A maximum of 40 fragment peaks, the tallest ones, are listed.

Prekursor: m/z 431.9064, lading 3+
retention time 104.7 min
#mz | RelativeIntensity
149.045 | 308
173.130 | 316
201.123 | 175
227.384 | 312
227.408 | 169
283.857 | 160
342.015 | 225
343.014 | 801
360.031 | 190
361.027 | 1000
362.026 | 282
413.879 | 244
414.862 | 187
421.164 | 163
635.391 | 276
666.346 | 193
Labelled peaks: 666.346 -> y6+ | 201.123 -> b2+ +SI | 173.130 -> a2+
Putative peptide: SIVTQVVESGFK
Match probability: 60%
Precursor neutral mass: 1292.697 Da

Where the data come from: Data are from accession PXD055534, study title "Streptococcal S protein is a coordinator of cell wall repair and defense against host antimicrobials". The sample under study is from Streptococcus pneumoniae D39. Experimental condition: strain: D39; material: cell lysate; medium: C+Y medium; time: exponential phase (OD600 0.2); extract: GFP-Trap pull-down. Proteins were cut into peptides with trypsin. Source instrument: Orbitrap Exploris 480.